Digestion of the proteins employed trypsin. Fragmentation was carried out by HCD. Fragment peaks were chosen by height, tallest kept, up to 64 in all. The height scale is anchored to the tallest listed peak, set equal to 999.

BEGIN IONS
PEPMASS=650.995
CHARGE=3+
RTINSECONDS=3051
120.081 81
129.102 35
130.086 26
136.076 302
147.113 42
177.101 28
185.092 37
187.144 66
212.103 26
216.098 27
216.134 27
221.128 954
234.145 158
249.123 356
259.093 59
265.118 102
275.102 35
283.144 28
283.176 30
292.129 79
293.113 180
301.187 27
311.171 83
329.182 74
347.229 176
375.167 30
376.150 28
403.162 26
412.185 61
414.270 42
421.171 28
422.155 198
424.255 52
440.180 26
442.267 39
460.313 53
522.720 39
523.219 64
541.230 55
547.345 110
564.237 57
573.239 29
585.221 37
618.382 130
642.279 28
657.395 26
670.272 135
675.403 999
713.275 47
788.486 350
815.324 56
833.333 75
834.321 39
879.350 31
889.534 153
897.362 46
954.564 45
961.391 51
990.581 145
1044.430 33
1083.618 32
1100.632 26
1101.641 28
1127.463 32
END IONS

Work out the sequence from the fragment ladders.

Precursor m/z 650.995 at 3+ works out to 1949.963 Da neutral mass.

In the y series, reading runs from the C-terminus and begins at water plus a proton (19.018):
y1 147.113: +128.095 = K
y2 234.145: +87.032 = S
y3 347.229: +113.084 = L/I
y4 460.313: +113.084 = L/I
y5 547.345: +87.032 = S
y6 618.382: +71.037 = A
y7 675.403: +57.021 = G
y8 788.486: +113.083 = L/I
y9 889.534: +101.048 = T
y10 990.581: +101.047 = T
What is left from the last y ion to MH+: 960.39 = a gap of unknown composition

b series, N-terminal residue first, counted from a proton (1.007):
b2 249.123: +248.116 = a gap that fits F + T (order open)
b3 412.185: +163.062 = Y
b4 541.230: +129.045 = E
b5 670.272: +129.042 = E
b6 833.333: +163.061 = Y
b7 961.391: +128.058 = Q

Together the steps give {248.116}YEEYQTTLGASLLSK, with each open stretch written as its mass. Mass does not tell L from I, so L stands for either.

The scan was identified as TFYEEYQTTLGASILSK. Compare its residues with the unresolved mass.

- TF: calculated 248.116, observed 248.116
The peptide's calculated mass is 1949.962 Da.

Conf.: 0.99
Peaks accounted for:
| m/z | ion |
|---|---|
| 120.081 | F immonium |
| 129.102 | y1-18 |
| 130.086 | y1-17 |
| 136.076 | Y immonium |
| 147.113 | y1 |
| 216.098 | GAS internal |
| 216.134 | y2-18 |
| 221.128 | a2 |
| 234.145 | y2 |
| 249.123 | b2 |
| 259.093 | EE internal |
| 265.118 | YE-28 internal |
| 275.102 | YE-18 internal |
| 292.129 | YQ internal |
| 293.113 | YE internal |
| 329.182 | LGAS internal |
| 347.229 | y3 |
| 403.162 | EYQ-18 internal |
| 412.185 | b3 |
| 421.171 | EYQ internal |
| 422.155 | YEE internal |
| 440.180 | FYE internal |
| 460.313 | y4 |
| 523.219 | b4-18 |
| 541.230 | b4 |
| 547.345 | y5 |
| 585.221 | YEEY internal |
| 618.382 | y6 |
| 642.279 | a5 |
| 657.395 | y7-18 |
| 670.272 | b5 |
| 675.403 | y7 |
| 788.486 | y8 |
| 815.324 | b6-18 |
| 833.333 | b6 |
| 889.534 | y9 |
| 961.391 | b7 |
| 990.581 | y10 |
| 1044.430 | b8-18 |
| 1100.632 | y11-18 |
| 1101.641 | y11-18 13C |